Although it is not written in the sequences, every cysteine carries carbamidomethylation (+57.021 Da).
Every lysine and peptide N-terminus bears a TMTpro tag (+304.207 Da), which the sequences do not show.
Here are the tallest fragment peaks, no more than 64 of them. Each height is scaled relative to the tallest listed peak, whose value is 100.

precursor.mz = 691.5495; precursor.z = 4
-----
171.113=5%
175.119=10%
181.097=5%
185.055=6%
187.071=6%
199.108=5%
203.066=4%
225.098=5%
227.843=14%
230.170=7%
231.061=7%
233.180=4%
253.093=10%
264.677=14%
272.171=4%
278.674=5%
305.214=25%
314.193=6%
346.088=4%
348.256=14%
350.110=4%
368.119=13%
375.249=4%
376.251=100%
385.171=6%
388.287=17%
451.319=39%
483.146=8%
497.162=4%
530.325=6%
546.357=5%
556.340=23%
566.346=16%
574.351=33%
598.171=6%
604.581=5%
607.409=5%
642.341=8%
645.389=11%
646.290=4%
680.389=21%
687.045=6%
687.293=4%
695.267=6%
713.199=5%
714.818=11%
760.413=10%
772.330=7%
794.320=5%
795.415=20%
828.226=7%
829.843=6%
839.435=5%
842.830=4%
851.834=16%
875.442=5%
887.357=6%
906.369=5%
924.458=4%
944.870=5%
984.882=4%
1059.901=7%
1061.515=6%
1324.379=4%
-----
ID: APTADDDDDDHDDHEDNDK
Match confidence: 0.99
Could also be: none close
Elemental formula: C98[13C]14H165N27[15N]4O50
Precursor error: +0.6 ppm
Protein match: Nucleolar protein 4-like (NOL4L, Q96MY1)
Residues: 157-175
Protein's organism: Homo sapiens
Neutral mass: 2762.169 Da
Fragment annotation: {"y1": 451.319, "y2": 566.346, "y3": 680.389, "y4": 795.415, "y5": 924.458, "y6": 1061.515, "y8++": 646.290, "y9++": 714.818, "y10++": 772.330, "y11++": 829.843, "y12++": 887.357, "y13++": 944.870, "y15++": 1059.901, "b1": 376.251, "b3": 574.351, "b4": 645.389, "b5": 760.413, "b6": 875.442, "b12++": 794.320, "b13++": 851.834, "b15++": 984.882, "b16+++": 695.267, "b3-H2O": 556.340, "b13-H2O++": 842.830, "a1": 348.256, "a3": 546.357, "prec-H2O++++": 687.045, "prec-NH3++++": 687.293, "PT-CO internal": 171.113, "PT-H2O internal": 181.097, "AD internal": 187.071, "PT internal": 199.108, "DD-CO internal": 203.066, "DH-CO internal": 225.098, "DD internal": 231.061, "DH internal": 253.093, "DDD internal": 346.088, "DDH internal": 368.119, "PTAD internal": 385.171, "DDDH internal": 483.146, "DDHE internal": 497.162, "whole tag": 305.214}

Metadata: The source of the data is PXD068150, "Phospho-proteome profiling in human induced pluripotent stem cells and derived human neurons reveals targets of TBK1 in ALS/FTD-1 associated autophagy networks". The sample material stems from Homo sapiens. The study identifies TBK1 phosphorylation targets linked to ALS/FTD by comparing isogenic induced pluripotent stem cell lines with different TBK1 genotypes, both as proliferating stem cells and as induced excitatory neurons. Samples were multiplexed with TMTpro 18-plex labels and analysed by phosphoproteomics normalised to protein abundance. The peptides result from digestion with trypsin. Tandem mass spectra were obtained by HCD.